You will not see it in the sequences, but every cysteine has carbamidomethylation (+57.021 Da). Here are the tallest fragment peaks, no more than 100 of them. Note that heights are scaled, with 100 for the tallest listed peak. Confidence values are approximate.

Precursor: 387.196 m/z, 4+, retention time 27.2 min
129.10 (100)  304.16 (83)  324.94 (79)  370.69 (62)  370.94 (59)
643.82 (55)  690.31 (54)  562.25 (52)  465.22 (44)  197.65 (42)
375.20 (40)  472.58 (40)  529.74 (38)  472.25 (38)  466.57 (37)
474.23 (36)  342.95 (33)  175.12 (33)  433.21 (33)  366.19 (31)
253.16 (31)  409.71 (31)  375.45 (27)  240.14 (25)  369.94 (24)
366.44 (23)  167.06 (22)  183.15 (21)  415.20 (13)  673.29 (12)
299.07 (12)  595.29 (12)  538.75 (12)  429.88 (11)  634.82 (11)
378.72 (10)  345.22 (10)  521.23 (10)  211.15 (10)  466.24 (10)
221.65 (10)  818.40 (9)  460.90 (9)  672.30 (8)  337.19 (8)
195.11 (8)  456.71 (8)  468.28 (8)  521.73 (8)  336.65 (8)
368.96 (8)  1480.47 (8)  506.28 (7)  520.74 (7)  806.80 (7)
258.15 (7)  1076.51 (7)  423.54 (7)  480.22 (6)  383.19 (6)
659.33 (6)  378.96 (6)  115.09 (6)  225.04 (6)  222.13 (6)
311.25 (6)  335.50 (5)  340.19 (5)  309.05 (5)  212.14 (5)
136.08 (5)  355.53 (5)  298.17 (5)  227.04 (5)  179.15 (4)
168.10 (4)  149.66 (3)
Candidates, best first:
  MKPLEEKQEEER, probability 99%
Chemical formula: C64H108N18O24S
Calculated monoisotopic mass: 1544.7505 Da
Share of listed intensity explained: 41%
Backbone bonds with an ion: 11 of 11
Protein: 26S proteasome regulatory subunit 4 (PSMC1, P62191)
Residues: 85-96
Species: Homo sapiens
Neutral mass: 1544.755 Da
Residues whose order the peaks leave open: none
Identified fragments: 304.16: y2; 643.82: y10 2+; 690.31: y5; 562.25: y4; 465.22: y7-H2O 2+; 472.58: y11 3+ isotope; 529.74: y8-H2O 2+; 472.25: y11 3+; 474.23: y7 2+; 175.12: y1; 433.21: y3; 409.71: y6 2+; 415.20: y3-H2O; 673.29: y5-NH3; 595.29: y9 2+; 538.75: y8 2+; 634.82: y10-H2O 2+; 818.40: y6; 672.30: y5-H2O; 468.28: internal KPLE; 336.65: y5-H2O 2+; 1076.51: y8; 340.19: internal PLE

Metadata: Sample: Homo sapiens. Ion dissociation was performed by HCD.